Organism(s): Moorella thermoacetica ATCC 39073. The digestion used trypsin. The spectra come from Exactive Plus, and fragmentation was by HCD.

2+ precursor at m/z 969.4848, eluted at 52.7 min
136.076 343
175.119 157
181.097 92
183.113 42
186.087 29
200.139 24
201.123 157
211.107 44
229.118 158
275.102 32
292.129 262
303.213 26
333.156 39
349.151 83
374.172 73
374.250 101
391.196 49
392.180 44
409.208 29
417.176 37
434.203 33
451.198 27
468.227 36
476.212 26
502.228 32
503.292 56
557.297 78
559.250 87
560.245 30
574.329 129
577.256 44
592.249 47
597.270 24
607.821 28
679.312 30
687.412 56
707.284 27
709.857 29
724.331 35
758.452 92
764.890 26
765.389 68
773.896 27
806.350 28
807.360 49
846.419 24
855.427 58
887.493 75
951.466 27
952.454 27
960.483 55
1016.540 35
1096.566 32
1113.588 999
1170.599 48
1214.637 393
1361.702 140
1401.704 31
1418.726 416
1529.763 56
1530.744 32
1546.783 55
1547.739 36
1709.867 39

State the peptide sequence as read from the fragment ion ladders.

With a charge of 2+, the precursor at m/z 969.4848 amounts to 1936.955 Da as a neutral molecule.

y ions, from the C-terminus, starting at water plus a proton (19.018):
y1 175.119: +156.101 = R
y2 303.213: +128.094 = K
y3 374.250: +71.037 = A
y4 503.292: +129.042 = E
y5 574.329: +71.037 = A
y6 687.412: +113.083 = L/I
y7 758.452: +71.040 = A
y8 887.493: +129.041 = E
y9 1016.540: +129.047 = E
y10 1113.588: +97.048 = P
y11 1214.637: +101.049 = T
y12 1361.702: +147.065 = F
y13 1418.726: +57.024 = G
y14 1546.783: +128.057 = Q
Remainder from the last y ion to MH+: 391.18 = a gap of unknown composition

The b ions, taken from the N-terminus, build up from a proton (1.007):
b2 229.118: +228.111 = a mass that would fit D + L/I, or E + V, or M + P
b3 392.180: +163.062 = Y
b5 577.256: +185.076 = a mass that would fit A + N, or G + Q
b6 724.331: +147.075 = F

These singly charged ions give only part of the sequence: [228.111 Da]YQGFTPEEALAEAKR. L is written for L/I.

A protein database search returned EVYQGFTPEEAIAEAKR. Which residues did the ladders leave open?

228.111: EV, 228.111 by calculation
Whole peptide: calculated 1936.953 Da, measured 1936.955.

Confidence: 0.99
Labelled peaks: 1113.588: y10, 1418.726: y13, 1214.637: y11, 136.076: immonium Y, 292.129: int(YQ), 229.118: b2, 201.123: a2, 175.119: y1, 1361.702: y12, 574.329: y5, 374.250: y3, 758.452: y7, 559.250: b5-H2O, 349.151: int(YQG), 557.297: y10++, 887.493: y8, 374.172: b3-H2O, 765.389: y14-NH3++, 855.427: y15++, 1529.763: y14-NH3, 503.292: y4, 687.412: y6, 960.483: prec-H2O++, 1546.783: y14, 807.360: b7-H2O, 391.196: int(VYQ), 577.256: b5, 211.107: b2-H2O, 392.180: b3, 333.156: int(QGF), 1016.540: y9, 724.331: b6, 434.203: int(QGFT), 502.228: b4-H2O, 1096.566: y10-NH3, 1401.704: y13-NH3, 186.087: int(QG), 607.821: y11++, 773.896: y14++, 764.890: y14-H2O++, 303.213: y2, 846.419: y15-H2O++, 200.139: int(AK)